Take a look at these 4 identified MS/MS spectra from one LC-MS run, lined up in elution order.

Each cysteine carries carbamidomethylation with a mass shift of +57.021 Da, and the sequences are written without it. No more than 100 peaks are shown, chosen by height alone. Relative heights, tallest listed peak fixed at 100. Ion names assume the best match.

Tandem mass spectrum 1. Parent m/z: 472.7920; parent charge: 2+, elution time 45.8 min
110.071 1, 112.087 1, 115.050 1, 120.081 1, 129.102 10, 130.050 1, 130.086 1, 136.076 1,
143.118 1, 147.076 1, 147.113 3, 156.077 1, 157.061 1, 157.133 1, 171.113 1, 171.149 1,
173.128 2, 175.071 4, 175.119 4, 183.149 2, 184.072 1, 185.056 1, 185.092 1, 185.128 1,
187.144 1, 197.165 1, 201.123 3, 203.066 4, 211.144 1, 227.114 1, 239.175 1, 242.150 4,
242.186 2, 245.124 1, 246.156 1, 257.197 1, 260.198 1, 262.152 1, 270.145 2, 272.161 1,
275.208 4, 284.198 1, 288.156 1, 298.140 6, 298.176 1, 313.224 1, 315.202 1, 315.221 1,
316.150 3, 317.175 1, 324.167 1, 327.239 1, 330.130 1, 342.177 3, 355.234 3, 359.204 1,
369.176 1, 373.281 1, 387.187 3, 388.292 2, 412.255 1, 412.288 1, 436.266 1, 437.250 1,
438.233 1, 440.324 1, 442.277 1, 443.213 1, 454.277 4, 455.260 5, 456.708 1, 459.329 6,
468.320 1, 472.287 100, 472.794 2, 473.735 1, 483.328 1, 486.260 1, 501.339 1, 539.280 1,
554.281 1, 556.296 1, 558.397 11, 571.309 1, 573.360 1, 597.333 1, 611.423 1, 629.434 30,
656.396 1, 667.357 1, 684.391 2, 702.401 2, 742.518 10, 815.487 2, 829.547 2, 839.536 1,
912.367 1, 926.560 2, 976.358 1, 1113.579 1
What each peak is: 129.102 y1-H2O; 130.086 y1-NH3; 143.118 int. AV-CO; 147.113 y1; 157.133 int. IA-CO; 171.113 int. AV; 173.128 int. SI-CO; 175.071 a2; 185.056 b2-H2O; 185.128 int. IA; 201.123 int. SI; 203.066 b2; 242.150 int. AVA; 242.186 int. LK; 257.197 y2-H2O; 272.161 int. SIA; 275.208 y2; 284.198 int. IAV; 288.156 a3; 298.140 b3-H2O; 313.224 int. ALK; 315.221 y6^2; 316.150 b3; 355.234 int. IAVA; 369.176 b4-H2O; 387.187 b4; 388.292 y3; 412.288 int. VALK; 459.329 y4; 472.794 p^2; 486.260 b5; 539.280 b6-H2O; 558.397 y5; 629.434 y6; 742.518 y7; 829.547 y8
Rank 1: DSIAVALKK 0.99
Precursor mass error: -0.8 ppm
Order not fixed by the main ion series: none

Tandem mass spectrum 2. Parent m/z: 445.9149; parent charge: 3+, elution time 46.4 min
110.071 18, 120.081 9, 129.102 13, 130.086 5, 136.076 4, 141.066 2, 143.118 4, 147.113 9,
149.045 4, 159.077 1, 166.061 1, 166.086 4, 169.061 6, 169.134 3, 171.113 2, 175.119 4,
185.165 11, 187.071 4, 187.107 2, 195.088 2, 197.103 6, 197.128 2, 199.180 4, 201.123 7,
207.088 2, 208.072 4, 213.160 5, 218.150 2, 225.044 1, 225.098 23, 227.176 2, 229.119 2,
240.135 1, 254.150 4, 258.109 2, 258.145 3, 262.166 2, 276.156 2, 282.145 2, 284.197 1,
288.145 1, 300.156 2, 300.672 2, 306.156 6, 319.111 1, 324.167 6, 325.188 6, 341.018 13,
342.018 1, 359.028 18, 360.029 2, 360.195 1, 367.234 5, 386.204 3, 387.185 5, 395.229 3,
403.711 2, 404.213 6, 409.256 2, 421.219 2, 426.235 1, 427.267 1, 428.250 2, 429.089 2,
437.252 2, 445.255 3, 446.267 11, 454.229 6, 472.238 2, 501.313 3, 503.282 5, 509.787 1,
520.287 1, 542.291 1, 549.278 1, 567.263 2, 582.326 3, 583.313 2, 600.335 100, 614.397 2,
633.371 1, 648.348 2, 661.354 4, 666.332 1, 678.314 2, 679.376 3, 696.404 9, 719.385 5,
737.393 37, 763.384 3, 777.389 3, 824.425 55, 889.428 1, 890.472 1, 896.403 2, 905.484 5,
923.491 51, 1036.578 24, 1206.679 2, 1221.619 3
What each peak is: 110.071 Imm-H; 129.102 y1-H2O; 130.086 y1-NH3; 143.118 int. GL-CO; 147.113 y1; 159.077 a2; 169.061 b2-H2O; 169.134 int. PV-CO; 171.113 int. GL; 185.165 int. LV-CO; 187.071 b2; 187.107 int. VS; 197.103 int. SH-CO; 197.128 int. PV; 199.180 int. LL-CO; 207.088 int. SH-H2O; 213.160 int. LV; 225.098 int. SH; 227.176 int. LL; 258.109 int. QE; 258.145 y2-H2O; 276.156 y2; 282.145 b3-H2O; 284.197 int. GLL; 300.156 b3; 300.672 y5^2; 306.156 int. VSH-H2O; 324.167 int. VSH; 325.188 int. PVQ; 360.195 y6-H2O^2; 386.204 y3-H2O; 387.185 y3-NH3; 395.229 b4-H2O; 403.711 y7-H2O^2; 404.213 y3; 421.219 int. VSHP; 437.252 int. LVSH; 454.229 int. PVQE; 503.282 y4; 509.787 y9-H2O^2; 582.326 y5-H2O; 583.313 y5-NH3; 600.335 y5; 719.385 y6-H2O; 737.393 y6; 824.425 y7; 905.484 y8-H2O; 923.491 y8; 1036.578 y9; 1206.679 y11
Rank 1: EGLLVSHPVQEK 0.99
Precursor mass error: +2.6 ppm
Order not fixed by the main ion series: none

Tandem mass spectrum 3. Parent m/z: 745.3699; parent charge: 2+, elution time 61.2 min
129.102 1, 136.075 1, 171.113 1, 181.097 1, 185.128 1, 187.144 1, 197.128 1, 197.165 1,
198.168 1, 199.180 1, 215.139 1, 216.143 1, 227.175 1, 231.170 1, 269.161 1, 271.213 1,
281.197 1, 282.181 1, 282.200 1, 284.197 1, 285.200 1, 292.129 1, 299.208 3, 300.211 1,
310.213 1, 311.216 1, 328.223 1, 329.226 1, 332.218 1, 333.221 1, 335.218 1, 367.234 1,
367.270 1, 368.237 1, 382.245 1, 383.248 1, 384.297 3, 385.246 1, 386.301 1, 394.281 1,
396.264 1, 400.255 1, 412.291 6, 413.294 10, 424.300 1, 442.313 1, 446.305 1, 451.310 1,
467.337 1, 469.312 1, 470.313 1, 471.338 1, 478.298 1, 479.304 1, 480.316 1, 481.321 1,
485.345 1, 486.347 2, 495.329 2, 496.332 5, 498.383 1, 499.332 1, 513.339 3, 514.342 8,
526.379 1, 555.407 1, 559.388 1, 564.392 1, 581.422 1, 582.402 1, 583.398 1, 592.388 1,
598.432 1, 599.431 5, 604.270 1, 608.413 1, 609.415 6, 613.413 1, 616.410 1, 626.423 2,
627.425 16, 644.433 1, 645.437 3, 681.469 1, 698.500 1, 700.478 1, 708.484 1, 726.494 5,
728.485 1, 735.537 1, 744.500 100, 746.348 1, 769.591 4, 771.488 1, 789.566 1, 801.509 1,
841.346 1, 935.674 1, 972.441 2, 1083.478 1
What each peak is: 136.075 Imm-Y; 199.180 a2; 227.175 b2; 269.161 y2; 604.270 y5; 972.441 y9; 1083.478 y10-NH3
Rank 1: ILYQPEAAGDYHL 0.90
Precursor mass error: +0.2 ppm
Order not fixed by the main ion series: Y3-Q4, P5-A8, G9-Y11, H12-L13

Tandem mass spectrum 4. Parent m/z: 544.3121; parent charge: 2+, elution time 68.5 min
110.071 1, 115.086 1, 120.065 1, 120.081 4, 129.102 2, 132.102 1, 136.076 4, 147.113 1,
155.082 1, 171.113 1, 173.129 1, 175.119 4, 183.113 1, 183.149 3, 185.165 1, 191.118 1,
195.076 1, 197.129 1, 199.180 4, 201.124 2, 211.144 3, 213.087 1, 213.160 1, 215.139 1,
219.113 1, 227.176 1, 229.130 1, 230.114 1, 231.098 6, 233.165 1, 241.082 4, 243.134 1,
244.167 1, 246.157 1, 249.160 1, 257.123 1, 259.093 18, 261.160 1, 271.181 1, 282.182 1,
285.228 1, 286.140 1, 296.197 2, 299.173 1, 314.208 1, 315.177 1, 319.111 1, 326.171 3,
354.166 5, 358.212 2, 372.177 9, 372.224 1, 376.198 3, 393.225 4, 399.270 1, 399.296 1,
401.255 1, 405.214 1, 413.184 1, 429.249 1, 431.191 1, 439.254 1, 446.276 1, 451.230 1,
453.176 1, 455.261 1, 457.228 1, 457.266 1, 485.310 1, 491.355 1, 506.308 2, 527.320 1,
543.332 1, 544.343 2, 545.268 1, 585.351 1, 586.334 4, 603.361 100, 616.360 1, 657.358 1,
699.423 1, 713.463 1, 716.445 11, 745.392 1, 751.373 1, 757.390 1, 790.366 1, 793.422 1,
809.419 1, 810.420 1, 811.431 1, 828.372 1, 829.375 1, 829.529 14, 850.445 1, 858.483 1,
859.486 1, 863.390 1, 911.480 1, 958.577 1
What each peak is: 120.081 Imm-F; 175.119 y1; 183.149 int. IP-CO; 191.118 int. FA-CO; 199.180 int. LI-CO; 211.144 int. IP; 215.139 int. EL-CO; 219.113 int. FA; 227.176 int. LI; 229.130 y2-NH3; 231.098 a2; 233.165 int. IF-CO; 241.082 b2-H2O; 243.134 int. EL; 246.157 y2; 259.093 b2; 261.160 int. IF; 354.166 b3-H2O; 358.212 int. PIF; 372.177 b3; 376.198 y3-NH3; 393.225 y3; 429.249 int. PIFA; 506.308 y4; 586.334 y5-NH3; 603.361 y5; 699.423 y6-NH3; 716.445 y6; 829.529 y7; 958.577 y8
Rank 1: EELIPIFAR 0.99
Precursor mass error: +2.1 ppm
Order not fixed by the main ion series: none

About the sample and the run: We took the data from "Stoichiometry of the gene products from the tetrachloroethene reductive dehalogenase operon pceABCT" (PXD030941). Protein digestion was performed with trypsin. The spectra were recorded on Orbitrap Exploris 480.